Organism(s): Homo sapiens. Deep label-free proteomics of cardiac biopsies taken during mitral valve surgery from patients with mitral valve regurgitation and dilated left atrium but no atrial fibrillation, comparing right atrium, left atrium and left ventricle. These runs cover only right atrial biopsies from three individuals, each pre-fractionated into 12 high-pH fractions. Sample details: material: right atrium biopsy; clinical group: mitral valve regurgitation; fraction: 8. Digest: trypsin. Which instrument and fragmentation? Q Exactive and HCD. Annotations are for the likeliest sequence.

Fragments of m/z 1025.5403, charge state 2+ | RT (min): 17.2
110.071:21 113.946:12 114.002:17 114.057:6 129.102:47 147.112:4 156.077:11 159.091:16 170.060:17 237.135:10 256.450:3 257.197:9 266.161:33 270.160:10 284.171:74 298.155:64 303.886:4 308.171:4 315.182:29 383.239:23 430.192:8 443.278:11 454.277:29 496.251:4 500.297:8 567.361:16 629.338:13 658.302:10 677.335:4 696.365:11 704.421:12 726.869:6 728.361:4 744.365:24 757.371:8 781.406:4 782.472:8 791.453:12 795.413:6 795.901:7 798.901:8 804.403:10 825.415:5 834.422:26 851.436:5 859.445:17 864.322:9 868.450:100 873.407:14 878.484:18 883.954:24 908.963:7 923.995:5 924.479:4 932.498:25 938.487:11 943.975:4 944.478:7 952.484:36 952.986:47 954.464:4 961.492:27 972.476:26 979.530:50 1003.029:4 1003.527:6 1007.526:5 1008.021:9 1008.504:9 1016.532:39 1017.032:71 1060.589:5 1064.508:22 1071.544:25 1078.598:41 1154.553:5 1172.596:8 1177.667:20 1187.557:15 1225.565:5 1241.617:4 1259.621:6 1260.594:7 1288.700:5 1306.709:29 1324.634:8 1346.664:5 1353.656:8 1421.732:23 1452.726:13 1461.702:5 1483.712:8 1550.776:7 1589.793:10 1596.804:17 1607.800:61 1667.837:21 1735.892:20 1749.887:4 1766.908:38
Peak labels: 110.071 -> imm. H, 129.102 -> y1-H2O, 147.112 -> y1, 159.091 -> imm. W, 237.135 -> int. VH, 257.197 -> int. KK, 266.161 -> y2-H2O, 284.171 -> y2, 298.155 -> b2-NH3, 308.171 -> int. AVH, 315.182 -> b2, 383.239 -> y3, 430.192 -> int. KGED, 443.278 -> b3, 454.277 -> y4, 500.297 -> b4, 567.361 -> y5, 629.338 -> b5, 704.421 -> y6, 744.365 -> b6, 791.453 -> y7, 798.901 -> b14++, 804.403 -> y15++, 825.415 -> b15-H2O++, 834.422 -> b15++, 859.445 -> y16-H2O++, 868.450 -> y16++, 873.407 -> b7, 878.484 -> y8, 883.954 -> b16++, 932.498 -> y17++, 943.975 -> b17-NH3++, 944.478 -> a8, 952.484 -> b17++, 952.986 -> b17++ M+1, 954.464 -> b8-H2O, 972.476 -> b8, 979.530 -> y9, 1016.532 -> prec-H2O++, 1017.032 -> prec-NH3++, 1060.589 -> y10-H2O, 1071.544 -> b9, 1078.598 -> y10, 1172.596 -> b10, 1177.667 -> y11, 1241.617 -> b11-H2O, 1259.621 -> b11, 1288.700 -> y12-H2O, 1306.709 -> y12, 1346.664 -> b12, 1421.732 -> y13, 1483.712 -> b13, 1550.776 -> y14, 1589.793 -> y15-H2O, 1596.804 -> b14, 1607.800 -> y15, 1667.837 -> b15, 1735.892 -> y16, 1749.887 -> b16-NH3, 1766.908 -> b16
Interpretation: WKKGEDEVVTSSHLAVHK
Match confidence: 99%
Modifications: none | Precursor mass error: +0.8 ppm | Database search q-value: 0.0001 | Neutral mass: 2049.066 Da | Stretches of unproven order: none